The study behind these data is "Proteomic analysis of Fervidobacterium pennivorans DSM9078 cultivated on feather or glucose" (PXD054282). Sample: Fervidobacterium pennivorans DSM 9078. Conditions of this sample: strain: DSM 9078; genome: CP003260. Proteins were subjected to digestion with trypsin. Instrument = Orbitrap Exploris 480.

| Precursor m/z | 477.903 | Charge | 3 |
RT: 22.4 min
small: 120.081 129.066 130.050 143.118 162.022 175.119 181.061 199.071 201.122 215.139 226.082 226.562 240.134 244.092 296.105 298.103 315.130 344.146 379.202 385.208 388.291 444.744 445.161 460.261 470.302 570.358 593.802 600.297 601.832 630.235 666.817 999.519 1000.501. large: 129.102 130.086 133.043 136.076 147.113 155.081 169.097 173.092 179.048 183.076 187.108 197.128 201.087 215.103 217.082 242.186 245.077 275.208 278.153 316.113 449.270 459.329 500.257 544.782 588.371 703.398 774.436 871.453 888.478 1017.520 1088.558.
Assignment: VDEAENADEALKK
Match confidence: almost certain
Calculated monoisotopic mass: 1430.6889 Da | Explained intensity: 54% | Backbone bonds with an ion: 12 of 12 | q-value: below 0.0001 | Taxon: Fervidobacterium pennivorans | Observed mass: 1430.687 Da
Peak identities: 129.102 -> y1-H2O, 130.086 -> y1-NH3, 147.113 -> y1, 187.108 -> a2, 215.103 -> b2, 275.208 -> y2, 298.103 -> internal DEA-H2O, 315.130 -> internal AEN, 316.113 -> internal DEA, 344.146 -> b3, 388.291 -> y3, 444.744 -> y8++, 459.329 -> y4, 500.257 -> y9-H2O++, 544.782 -> y10++, 570.358 -> y5-H2O, 588.371 -> y5, 600.297 -> y11-H2O++, 666.817 -> y12++, 703.398 -> y6, 774.436 -> y7, 871.453 -> y8-NH3, 888.478 -> y8, 999.519 -> y9-H2O, 1000.501 -> y9-NH3, 1017.520 -> y9, 1088.558 -> y10